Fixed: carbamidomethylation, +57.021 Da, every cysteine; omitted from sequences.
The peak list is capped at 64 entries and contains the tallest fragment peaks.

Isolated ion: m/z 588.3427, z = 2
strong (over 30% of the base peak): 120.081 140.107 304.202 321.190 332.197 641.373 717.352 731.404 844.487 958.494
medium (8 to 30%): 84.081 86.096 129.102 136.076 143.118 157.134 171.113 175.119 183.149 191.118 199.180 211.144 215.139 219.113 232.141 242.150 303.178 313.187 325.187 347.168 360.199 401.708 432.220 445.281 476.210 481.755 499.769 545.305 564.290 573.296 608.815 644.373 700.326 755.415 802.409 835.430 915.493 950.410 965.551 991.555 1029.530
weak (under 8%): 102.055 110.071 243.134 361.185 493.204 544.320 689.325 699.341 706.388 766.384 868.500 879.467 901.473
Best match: K(+56.03)IFSKQQGK(+56.03)
Confidence in the match: tentative, 50%
Could also be: K(+56.03)IFSK(+56.03)QQGK, speculative, 35%; other, speculative, 15%
Peaks accounted for under the best match: [(731.404, "y6"), (120.081, "imm(F)"), (991.555, "y8"), (445.281, "b3"), (86.096, "imm(L/I)"), (84.081, "imm(K-17)"), (157.134, "a1"), (644.373, "y5"), (242.150, "y2-18"), (243.134, "y2-17")]

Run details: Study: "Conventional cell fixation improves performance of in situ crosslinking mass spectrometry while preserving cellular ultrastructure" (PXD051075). The study covers Escherichia coli and Homo sapiens. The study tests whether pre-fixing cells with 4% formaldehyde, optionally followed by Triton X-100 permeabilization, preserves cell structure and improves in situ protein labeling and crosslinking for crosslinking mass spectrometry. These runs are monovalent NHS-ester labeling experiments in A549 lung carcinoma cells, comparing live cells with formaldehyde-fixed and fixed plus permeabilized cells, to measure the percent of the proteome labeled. Recorded for this sample: strain: A549; material: cells; treatment: no fixation; dose: 1 mM labeling reagent; time: 30 min labeling; medium: Ham's F-12K with 10% FBS. Digestion of the proteins employed trypsin. Instrument and fragmentation method: Orbitrap Eclipse, HCD.